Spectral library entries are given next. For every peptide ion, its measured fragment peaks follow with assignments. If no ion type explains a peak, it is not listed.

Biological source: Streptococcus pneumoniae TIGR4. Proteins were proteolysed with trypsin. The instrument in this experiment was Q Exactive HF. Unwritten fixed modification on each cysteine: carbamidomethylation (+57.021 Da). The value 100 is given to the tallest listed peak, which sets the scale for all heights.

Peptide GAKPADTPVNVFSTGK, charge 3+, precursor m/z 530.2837
120.082 29 immonium F
129.102 100 y(1)-H2O
147.113 23 y(1)
186.122 34 y(2)-H2O
204.134 32 y(2)
284.123 20 internal PAD
305.181 26 y(3)
311.174 21 internal PVN
312.167 16 b(7)-H2O(2+)
392.214 56 y(4)
539.288 76 y(5)
540.282 42 b(6)
623.320 42 b(7)-H2O
638.351 20 y(6)
641.329 84 b(7)
851.462 17 y(8)
Probability: 99%

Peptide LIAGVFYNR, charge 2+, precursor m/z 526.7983
86.097 100 immonium L/I
112.088 1 immonium R-NH3
120.081 5 immonium F
136.076 5 immonium Y
157.133 3 internal IA-CO
158.092 2 y(1)-NH3
175.119 9 y(1)
185.127 2 internal IA
199.181 90 a(2)
227.175 24 b(2)
242.150 3 internal IAG
272.136 7 y(2)-NH3
278.113 2 internal YN
289.163 3 y(2)
304.166 2 internal GVF
341.220 2 internal IAGV
355.234 2 b(4)
375.202 2 internal AGVF
435.202 6 y(3)-NH3
599.293 19 y(4)
698.361 3 y(5)
755.382 14 y(6)
809.396 2 y(7)-NH3
826.422 37 y(7)
Probability: 99%